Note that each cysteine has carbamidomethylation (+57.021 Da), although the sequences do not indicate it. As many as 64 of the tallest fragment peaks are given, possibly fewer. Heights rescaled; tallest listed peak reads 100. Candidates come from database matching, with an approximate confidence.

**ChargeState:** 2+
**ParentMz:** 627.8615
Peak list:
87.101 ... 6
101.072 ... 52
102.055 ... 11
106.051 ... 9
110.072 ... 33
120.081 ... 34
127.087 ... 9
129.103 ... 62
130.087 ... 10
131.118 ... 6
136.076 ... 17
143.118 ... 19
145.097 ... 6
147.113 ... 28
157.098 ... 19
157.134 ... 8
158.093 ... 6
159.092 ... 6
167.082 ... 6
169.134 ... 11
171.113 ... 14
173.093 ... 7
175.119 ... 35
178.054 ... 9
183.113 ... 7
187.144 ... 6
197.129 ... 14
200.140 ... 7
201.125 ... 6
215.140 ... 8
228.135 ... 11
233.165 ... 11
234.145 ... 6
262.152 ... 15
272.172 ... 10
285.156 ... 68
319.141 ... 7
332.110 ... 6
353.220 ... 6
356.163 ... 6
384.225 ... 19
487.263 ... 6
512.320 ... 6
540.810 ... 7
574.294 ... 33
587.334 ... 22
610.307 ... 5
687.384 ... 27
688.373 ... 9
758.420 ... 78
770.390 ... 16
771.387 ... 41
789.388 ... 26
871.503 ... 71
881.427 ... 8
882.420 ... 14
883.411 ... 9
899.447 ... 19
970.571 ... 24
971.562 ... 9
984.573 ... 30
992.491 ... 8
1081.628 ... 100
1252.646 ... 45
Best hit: GVQVLALSNTPR - firm, 99%
Calculated mass: 1253.7092 Da | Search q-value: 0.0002 | Source protein: MurR/RpiR family transcriptional regulator (HWQ14_09795, A0A7H8UDQ7) | Location: 198-209 | Neutral mass: 1253.708 Da | Order not fixed by the main ion series: G1-V2, N9-T10
Peak identities: immonium Q 101.07 | a2 129.10 | b2 157.10 | y1-NH3 158.09 | y1 175.12 | y2 272.17 | b3 285.16 | b4 384.23 | y4 487.26 | y10-H2O++ 540.81 | y5 574.29 | y6 687.38 | y7 758.42 | y8 871.50 | y9 970.57

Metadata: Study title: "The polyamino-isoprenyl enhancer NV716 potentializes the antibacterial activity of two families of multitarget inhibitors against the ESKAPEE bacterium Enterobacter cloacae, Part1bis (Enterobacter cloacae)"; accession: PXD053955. The origin of the sample is Enterobacter cloacae. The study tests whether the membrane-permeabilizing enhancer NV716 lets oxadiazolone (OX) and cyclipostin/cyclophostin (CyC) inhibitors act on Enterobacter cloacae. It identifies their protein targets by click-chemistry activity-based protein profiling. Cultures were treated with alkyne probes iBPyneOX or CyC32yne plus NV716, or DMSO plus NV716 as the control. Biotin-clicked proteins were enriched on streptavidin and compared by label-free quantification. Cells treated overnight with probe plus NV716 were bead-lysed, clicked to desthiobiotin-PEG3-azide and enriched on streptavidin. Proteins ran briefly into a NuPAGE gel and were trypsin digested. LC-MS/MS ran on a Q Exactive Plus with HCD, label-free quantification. Conditions of this sample: strain: ATCC 23355; material: cell lysate; extract: streptavidin enrichment of click-labelled proteins. Cleavage enzyme: trypsin. MS/MS acquired on Q Exactive Plus. Charge deconvolution was applied to those fragments whose charge was readable.